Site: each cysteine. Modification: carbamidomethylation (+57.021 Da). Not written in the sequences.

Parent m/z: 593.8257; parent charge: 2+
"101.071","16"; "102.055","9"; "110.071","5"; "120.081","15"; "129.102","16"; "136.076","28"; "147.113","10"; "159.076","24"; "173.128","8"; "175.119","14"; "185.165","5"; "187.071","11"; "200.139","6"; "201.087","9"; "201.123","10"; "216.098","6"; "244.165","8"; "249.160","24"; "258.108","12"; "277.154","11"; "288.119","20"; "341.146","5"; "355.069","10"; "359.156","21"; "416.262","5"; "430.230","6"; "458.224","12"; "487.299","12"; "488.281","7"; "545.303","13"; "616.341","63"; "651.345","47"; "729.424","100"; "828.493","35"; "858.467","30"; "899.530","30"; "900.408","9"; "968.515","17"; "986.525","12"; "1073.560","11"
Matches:
- TGEAVLEIQAR (0.99)
Calculated monoisotopic mass: 1185.6354 Da; Error: +1.3 ppm; Backbone bonds with an ion: 7 of 10; Neutral mass: 1185.637 Da; Stretches of unproven order: T1-G2, I8-A10
Peaks accounted for: [(101.071, "immonium Q"), (102.055, "immonium E"), (159.076, "b2"), (175.119, "y1"), (187.071, "internal GE"), (201.087, "internal EA"), (258.108, "internal GEA"), (288.119, "b3"), (341.146, "b4-H2O"), (359.156, "b4"), (430.230, "a5"), (458.224, "b5"), (487.299, "y4"), (616.341, "y5"), (729.424, "y6"), (828.493, "y7"), (899.530, "y8")]

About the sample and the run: In terms of species, the sample is from Nicotiana benthamiana. Sample conditions: material: leaf nuclear fractions and isolated Cajal bodies; extract: fluorescence-activated sorted nuclei and particles, crosslink reversed; method: label-free, Orbitrap Exploris 480, top20 HCD; pooled peak list. The peptides come from proteins digested with trypsin. Note that fragments of known charge are reported as if singly charged.